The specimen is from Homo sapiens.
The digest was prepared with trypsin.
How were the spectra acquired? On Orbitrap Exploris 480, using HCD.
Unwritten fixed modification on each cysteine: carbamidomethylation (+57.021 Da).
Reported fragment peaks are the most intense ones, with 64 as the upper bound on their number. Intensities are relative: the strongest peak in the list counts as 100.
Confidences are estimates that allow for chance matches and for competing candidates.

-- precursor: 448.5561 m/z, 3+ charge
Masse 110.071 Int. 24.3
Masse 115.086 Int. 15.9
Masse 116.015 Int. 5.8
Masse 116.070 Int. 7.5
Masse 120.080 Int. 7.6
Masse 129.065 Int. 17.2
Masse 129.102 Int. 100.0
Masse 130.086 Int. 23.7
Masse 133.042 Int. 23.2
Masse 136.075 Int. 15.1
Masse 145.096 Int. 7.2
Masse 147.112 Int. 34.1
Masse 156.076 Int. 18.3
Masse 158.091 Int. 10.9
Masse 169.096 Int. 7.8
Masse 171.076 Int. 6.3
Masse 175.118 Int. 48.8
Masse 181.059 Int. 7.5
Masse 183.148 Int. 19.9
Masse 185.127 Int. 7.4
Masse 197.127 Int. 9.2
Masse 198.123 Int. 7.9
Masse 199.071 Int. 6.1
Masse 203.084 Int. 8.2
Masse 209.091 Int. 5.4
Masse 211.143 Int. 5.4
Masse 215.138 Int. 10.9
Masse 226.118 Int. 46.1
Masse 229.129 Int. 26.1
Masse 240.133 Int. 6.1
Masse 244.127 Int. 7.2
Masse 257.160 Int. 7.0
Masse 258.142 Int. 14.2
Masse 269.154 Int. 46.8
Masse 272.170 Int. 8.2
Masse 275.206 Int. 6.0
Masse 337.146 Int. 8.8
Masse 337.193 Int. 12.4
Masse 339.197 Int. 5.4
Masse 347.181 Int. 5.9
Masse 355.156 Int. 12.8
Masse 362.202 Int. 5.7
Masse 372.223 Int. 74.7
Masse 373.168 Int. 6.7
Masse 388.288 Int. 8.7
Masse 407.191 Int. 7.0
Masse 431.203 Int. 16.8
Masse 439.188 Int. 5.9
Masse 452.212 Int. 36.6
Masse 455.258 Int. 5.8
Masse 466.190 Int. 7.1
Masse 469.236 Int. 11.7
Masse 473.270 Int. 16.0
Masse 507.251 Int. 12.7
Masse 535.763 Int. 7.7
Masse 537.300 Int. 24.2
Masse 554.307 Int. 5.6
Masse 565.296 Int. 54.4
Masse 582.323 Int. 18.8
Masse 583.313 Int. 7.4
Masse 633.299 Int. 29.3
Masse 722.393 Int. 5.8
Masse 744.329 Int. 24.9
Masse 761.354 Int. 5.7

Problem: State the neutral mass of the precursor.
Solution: Taking the proton mass 1.00728 off the m/z and then multiplying by 3 gives 1342.646 Da.

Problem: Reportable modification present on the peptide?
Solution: No, none.

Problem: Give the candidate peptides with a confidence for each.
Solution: EDKPIQCTPQK
Match probability: 99%

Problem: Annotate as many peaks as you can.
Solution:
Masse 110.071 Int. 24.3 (unassigned)
Masse 115.086 Int. 15.9 (unassigned)
Masse 116.015 Int. 5.8 (unassigned)
Masse 116.070 Int. 7.5 (unassigned)
Masse 120.080 Int. 7.6 (unassigned)
Masse 129.065 Int. 17.2 (unassigned)
Masse 129.102 Int. 100.0 (y1-H2O+)
Masse 130.086 Int. 23.7 (y1-NH3+)
Masse 133.042 Int. 23.2 (Imm-C(cam))
Masse 136.075 Int. 15.1 (unassigned)
Masse 145.096 Int. 7.2 (unassigned)
Masse 147.112 Int. 34.1 (y1+)
Masse 156.076 Int. 18.3 (unassigned)
Masse 158.091 Int. 10.9 (unassigned)
Masse 169.096 Int. 7.8 (unassigned)
Masse 171.076 Int. 6.3 (unassigned)
Masse 175.118 Int. 48.8 (unassigned)
Masse 181.059 Int. 7.5 (unassigned)
Masse 183.148 Int. 19.9 (unassigned)
Masse 185.127 Int. 7.4 (unassigned)
Masse 197.127 Int. 9.2 (unassigned)
Masse 198.123 Int. 7.9 (unassigned)
Masse 199.071 Int. 6.1 (unassigned)
Masse 203.084 Int. 8.2 (unassigned)
Masse 209.091 Int. 5.4 (unassigned)
Masse 211.143 Int. 5.4 (unassigned)
Masse 215.138 Int. 10.9 (unassigned)
Masse 226.118 Int. 46.1 (unassigned)
Masse 229.129 Int. 26.1 (unassigned)
Masse 240.133 Int. 6.1 (unassigned)
Masse 244.127 Int. 7.2 (unassigned)
Masse 257.160 Int. 7.0 (y2-H2O+)
Masse 258.142 Int. 14.2 (y2-NH3+)
Masse 269.154 Int. 46.8 (unassigned)
Masse 272.170 Int. 8.2 (unassigned)
Masse 275.206 Int. 6.0 (unassigned)
Masse 337.146 Int. 8.8 (unassigned)
Masse 337.193 Int. 12.4 (unassigned)
Masse 339.197 Int. 5.4 (unassigned)
Masse 347.181 Int. 5.9 (b6-H2O++)
Masse 355.156 Int. 12.8 (b3-H2O+)
Masse 362.202 Int. 5.7 (unassigned)
Masse 372.223 Int. 74.7 (y3+)
Masse 373.168 Int. 6.7 (b3+)
Masse 388.288 Int. 8.7 (unassigned)
Masse 407.191 Int. 7.0 (unassigned)
Masse 431.203 Int. 16.8 (unassigned)
Masse 439.188 Int. 5.9 (unassigned)
Masse 452.212 Int. 36.6 (b4-H2O+)
Masse 455.258 Int. 5.8 (y4-H2O+)
Masse 466.190 Int. 7.1 (unassigned)
Masse 469.236 Int. 11.7 (unassigned)
Masse 473.270 Int. 16.0 (y4+)
Masse 507.251 Int. 12.7 (unassigned)
Masse 535.763 Int. 7.7 (unassigned)
Masse 537.300 Int. 24.2 (unassigned)
Masse 554.307 Int. 5.6 (unassigned)
Masse 565.296 Int. 54.4 (b5-H2O+)
Masse 582.323 Int. 18.8 (unassigned)
Masse 583.313 Int. 7.4 (b5+)
Masse 633.299 Int. 29.3 (y5+)
Masse 722.393 Int. 5.8 (unassigned)
Masse 744.329 Int. 24.9 (y6-NH3+)
Masse 761.354 Int. 5.7 (y6+)